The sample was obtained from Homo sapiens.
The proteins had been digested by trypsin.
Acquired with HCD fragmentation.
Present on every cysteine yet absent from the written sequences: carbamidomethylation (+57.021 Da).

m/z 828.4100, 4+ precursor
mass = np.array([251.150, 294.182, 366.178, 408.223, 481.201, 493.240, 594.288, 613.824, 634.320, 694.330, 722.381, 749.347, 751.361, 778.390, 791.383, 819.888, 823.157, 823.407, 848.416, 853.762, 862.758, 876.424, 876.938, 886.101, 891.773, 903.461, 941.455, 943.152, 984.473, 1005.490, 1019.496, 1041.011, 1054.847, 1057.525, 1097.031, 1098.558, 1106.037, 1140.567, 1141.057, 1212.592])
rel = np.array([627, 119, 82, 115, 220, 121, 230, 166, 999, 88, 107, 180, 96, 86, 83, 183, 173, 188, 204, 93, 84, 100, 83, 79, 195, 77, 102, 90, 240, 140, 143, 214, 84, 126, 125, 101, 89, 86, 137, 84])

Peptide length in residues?
Number of residues: 28.

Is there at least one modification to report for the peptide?
Modifications to report: none.

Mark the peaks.
internal LH (251.150) | y2 (294.182) | y3 (408.223) | y8^2 (493.240) | y10^2 (613.824) | y5 (634.320) | y6 (749.347) | y12^2 (751.361) | y13^2 (819.888) | y7 (848.416) | y14^2 (876.424) | y16^2 (984.473) | y17^2 (1041.011) | y9 (1098.558) | y19^2 (1140.567)

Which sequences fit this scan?
NMDNLKPAFAKLSELHCDKLHVDPENFK (90%)

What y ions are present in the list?
y2, y3, y5, y6, y7, y8, y9, y10, y12, y13, y14, y16, y17 and y19.

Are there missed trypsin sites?
Cleavage did not occur after K11 and K19; the total is 2.

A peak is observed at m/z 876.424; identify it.
Identity of m/z 876.424: y14^2 - the last 14 residues (LHCDKLHVDPENFK), charge 2+.